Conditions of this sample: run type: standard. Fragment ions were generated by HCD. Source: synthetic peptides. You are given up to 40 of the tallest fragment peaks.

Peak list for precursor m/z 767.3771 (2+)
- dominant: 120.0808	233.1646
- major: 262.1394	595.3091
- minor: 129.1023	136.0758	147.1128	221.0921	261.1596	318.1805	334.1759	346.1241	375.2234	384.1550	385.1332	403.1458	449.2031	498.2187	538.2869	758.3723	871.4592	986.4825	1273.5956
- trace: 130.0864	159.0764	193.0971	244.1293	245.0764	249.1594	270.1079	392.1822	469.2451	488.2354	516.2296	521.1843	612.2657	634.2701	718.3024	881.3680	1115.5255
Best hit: FLGTEDLYGYIDK
Estimated confidence: confident, 99%
Mods: none | Molecular formula: C72H104N14O23 | Calculated mass: 1532.7399 Da | Mass error: -0.1 ppm | Share of listed intensity explained: 89% | Backbone bonds with an ion: 11 of 12 | Stretches of unproven order: F1-L2
Matched peaks:
120.0808 → immonium F
233.1646 → a2
595.3091 → y5
262.1394 → y2
758.3723 → y6
261.1596 → b2
375.2234 → y3
136.0758 → immonium Y
1273.5956 → y11
538.2869 → y4
384.1550 → internal YGY
147.1128 → y1
986.4825 → y8
871.4592 → y7
449.2031 → internal DLYG
403.1458 → internal GTED
221.0921 → internal YG
129.1023 → y1-H2O
346.1241 → internal TED
334.1759 → internal LYG
318.1805 → b3
392.1822 → internal DLY
1115.5255 → y9
130.0864 → y1-NH3
245.0764 → internal ED
159.0764 → internal GT
244.1293 → y2-H2O
193.0971 → internal YG-CO